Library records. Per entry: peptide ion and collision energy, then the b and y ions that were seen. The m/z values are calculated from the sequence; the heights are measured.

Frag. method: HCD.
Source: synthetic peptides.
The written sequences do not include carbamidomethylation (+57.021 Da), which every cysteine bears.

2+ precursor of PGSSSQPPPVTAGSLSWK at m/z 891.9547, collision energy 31
147.113 5 y(1)
155.081 7 b(2)
242.114 11 b(3)
329.146 11 b(4)
333.192 9 y(2)
416.178 5 b(5)
420.224 6 y(3)
544.236 39 b(6)
571.814 9 y(11)^2+
620.340 16 y(5)
641.289 7 b(7)
677.362 6 y(6)
748.399 6 y(7)
849.446 11 y(8)
1045.568 10 y(10)
1142.620 32 y(11)
1239.673 100 y(12)
1367.732 4 y(13)

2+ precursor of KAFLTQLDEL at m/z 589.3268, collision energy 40
132.102 100 y(1)
200.139 13 b(2)
347.208 41 b(3)
376.171 3 y(3)
460.292 64 b(4)
561.340 27 b(5)
689.398 53 b(6)
718.362 3 y(6)
802.482 15 b(7)
917.509 35 b(8)
1046.552 5 b(9)

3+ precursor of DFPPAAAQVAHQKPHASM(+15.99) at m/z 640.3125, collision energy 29
166.053 7 y(1)
253.085 1 y(2)
263.103 5 b(2)
324.122 1 y(3)
360.155 2 b(3)
476.227 2 y(8)^2+
553.275 100 b(11)^2+
558.234 3 y(5)
625.309 1 y(11)^2+
660.828 1 y(12)^2+
686.329 2 y(6)
696.346 2 y(13)^2+
731.865 3 y(14)^2+
780.391 31 y(15)^2+
814.388 2 y(7)
828.917 24 y(16)^2+
951.447 1 y(8)

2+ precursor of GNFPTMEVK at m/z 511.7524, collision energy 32
147.113 46 y(1)
172.072 58 b(2)
246.181 18 y(2)
319.140 8 b(3)
352.686 25 y(6)^2+
375.224 7 y(3)
426.220 10 y(7)^2+
506.264 12 y(4)
607.312 26 y(5)
704.365 100 y(6)
851.433 18 y(7)

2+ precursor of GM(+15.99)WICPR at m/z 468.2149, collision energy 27
175.119 5 y(1)
205.064 32 b(2)
272.172 22 y(2)
366.187 13 y(5)^2+
391.143 13 b(3)
432.202 46 y(3)
439.704 2 y(6)^2+
504.228 2 b(4)
545.286 45 y(4)
731.366 100 y(5)

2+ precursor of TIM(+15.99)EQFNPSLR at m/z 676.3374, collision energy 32
175.119 18 y(1)
215.139 30 b(2)
288.203 6 y(2)
362.174 18 b(3)
375.235 8 y(3)
431.233 1 y(7)^2+
472.288 100 y(4)
491.217 5 b(4)
569.271 12 y(9)^2+
586.331 53 y(5)
619.276 4 b(5)
625.814 1 y(10)^2+
733.399 78 y(6)
766.344 2 b(6)
861.458 49 y(7)
880.387 1 b(7)
990.500 58 y(8)
1137.536 31 y(9)
1250.620 1 y(10)

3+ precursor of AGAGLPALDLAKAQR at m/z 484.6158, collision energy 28
129.066 7 b(2)
175.119 1 y(1)
200.103 3 b(3)
251.658 1 y(4)^2+
257.124 7 b(4)
287.177 1 y(5)^2+
303.178 1 y(2)
343.719 1 y(6)^2+
370.208 5 b(5)
374.215 3 y(3)
401.233 1 y(7)^2+
457.775 5 y(8)^2+
467.261 1 b(6)
493.293 5 y(9)^2+
502.310 3 y(4)
538.298 1 b(7)
541.819 100 y(10)^2+
573.347 4 y(5)
598.362 4 y(11)^2+
626.872 9 y(12)^2+
662.391 4 y(13)^2+
686.431 2 y(6)
690.902 3 y(14)^2+
766.409 1 b(9)
801.458 4 y(7)
914.542 2 y(8)
985.579 1 y(9)
1082.632 3 y(10)